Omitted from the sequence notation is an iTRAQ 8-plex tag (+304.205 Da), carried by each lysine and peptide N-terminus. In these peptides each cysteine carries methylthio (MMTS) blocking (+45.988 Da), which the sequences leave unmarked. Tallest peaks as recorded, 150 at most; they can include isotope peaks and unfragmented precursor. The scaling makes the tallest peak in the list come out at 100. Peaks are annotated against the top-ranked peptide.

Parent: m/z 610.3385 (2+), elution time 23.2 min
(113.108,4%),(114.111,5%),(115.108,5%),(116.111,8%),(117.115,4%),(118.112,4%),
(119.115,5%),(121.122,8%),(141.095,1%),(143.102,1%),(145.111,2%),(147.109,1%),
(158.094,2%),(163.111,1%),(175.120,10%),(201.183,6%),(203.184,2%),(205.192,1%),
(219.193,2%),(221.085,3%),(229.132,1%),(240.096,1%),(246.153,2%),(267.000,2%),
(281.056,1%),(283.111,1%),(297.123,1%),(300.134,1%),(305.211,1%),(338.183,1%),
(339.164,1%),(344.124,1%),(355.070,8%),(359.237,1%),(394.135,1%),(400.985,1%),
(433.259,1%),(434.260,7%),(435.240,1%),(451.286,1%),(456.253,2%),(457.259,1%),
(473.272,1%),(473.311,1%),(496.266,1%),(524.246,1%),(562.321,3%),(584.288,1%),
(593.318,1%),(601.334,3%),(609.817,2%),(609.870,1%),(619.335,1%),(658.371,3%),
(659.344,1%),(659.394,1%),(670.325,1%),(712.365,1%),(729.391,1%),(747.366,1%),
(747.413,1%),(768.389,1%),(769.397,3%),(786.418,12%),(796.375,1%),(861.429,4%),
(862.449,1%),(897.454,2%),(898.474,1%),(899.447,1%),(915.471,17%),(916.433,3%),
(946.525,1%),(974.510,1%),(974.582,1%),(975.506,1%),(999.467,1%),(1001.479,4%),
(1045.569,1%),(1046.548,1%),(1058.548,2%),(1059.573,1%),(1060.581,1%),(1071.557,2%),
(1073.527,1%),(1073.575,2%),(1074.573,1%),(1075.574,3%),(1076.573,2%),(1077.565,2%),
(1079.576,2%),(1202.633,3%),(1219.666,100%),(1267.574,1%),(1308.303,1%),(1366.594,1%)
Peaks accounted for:
y1 175.120
y2 246.153
y3 359.237
y5 601.334
y6 658.371
y7 786.418
b1 434.260
b2 562.321
b3 619.335
b5 861.429
b6 974.510
b7 1045.569
y1-NH3 158.094
y2-NH3 229.132
y4-NH3 456.253
y7-NH3 769.397
b4-H2O 729.391
a6 946.525
prec 1219.666
tag ion 305.211
tag reporter 113.108
tag reporter 114.111
tag reporter 115.108
tag reporter 116.111
tag reporter 117.115
tag reporter 118.112
tag reporter 119.115
tag reporter 121.122
y4-NH3 isotope 457.259
b6 isotope 975.506
Sequence: EQGQNLAR
Certainty: high, 99%
Theoretical neutral mass: 1218.6624 Da; Bond coverage: 6 of 7; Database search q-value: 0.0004; Neutral mass: 1218.662 Da; Order taken from the database: Q4-N5

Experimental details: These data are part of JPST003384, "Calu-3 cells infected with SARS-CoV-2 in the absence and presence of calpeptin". Sample species: Homo sapiens. The sample: strain: Calu-3; material: cells. Digestion: trypsin. Run on TripleTOF 5600.